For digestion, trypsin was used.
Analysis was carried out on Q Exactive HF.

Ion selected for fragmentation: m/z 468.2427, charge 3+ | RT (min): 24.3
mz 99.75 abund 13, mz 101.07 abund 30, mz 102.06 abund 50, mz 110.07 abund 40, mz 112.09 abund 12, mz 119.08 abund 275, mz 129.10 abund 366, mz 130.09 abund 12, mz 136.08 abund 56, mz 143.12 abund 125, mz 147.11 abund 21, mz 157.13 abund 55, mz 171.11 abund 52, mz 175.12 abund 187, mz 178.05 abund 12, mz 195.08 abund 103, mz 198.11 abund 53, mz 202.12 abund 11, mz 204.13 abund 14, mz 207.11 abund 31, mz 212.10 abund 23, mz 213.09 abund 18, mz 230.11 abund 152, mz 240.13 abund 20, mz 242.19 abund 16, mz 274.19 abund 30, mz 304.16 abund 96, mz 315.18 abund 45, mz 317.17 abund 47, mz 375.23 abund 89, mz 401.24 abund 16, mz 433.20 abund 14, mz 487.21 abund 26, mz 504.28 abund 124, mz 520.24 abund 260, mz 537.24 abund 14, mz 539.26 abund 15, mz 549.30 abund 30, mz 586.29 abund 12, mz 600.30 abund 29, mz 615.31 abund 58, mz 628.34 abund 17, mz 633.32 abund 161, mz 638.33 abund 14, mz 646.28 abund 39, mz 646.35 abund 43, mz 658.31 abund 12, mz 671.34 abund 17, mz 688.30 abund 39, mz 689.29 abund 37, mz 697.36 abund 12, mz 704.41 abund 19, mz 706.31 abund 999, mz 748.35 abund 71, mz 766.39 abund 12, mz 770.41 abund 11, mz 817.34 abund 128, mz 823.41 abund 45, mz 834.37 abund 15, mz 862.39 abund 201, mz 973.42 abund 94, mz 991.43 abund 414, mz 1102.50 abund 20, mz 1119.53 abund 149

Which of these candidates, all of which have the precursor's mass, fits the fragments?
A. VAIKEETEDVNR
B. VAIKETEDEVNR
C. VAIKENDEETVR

Result: C, VAIKENDEETVR. Tally of matched b and y ions: 5 for A, 5 for B and 11 for C.

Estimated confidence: confident, 99%
Explained peaks: 102.06 imm(E); 112.09 imm(R-NH3); 143.12 a2; 171.11 b2; 175.12 y1; 274.19 y2; 375.23 y3; 487.21 y8-H2O^2; 504.28 y4; 615.31 y5-H2O; 633.32 y5; 748.35 y6; 770.41 b7; 862.39 y7; 973.42 y8-H2O; 991.43 y8; 1102.50 y9-NH3; 1119.53 y9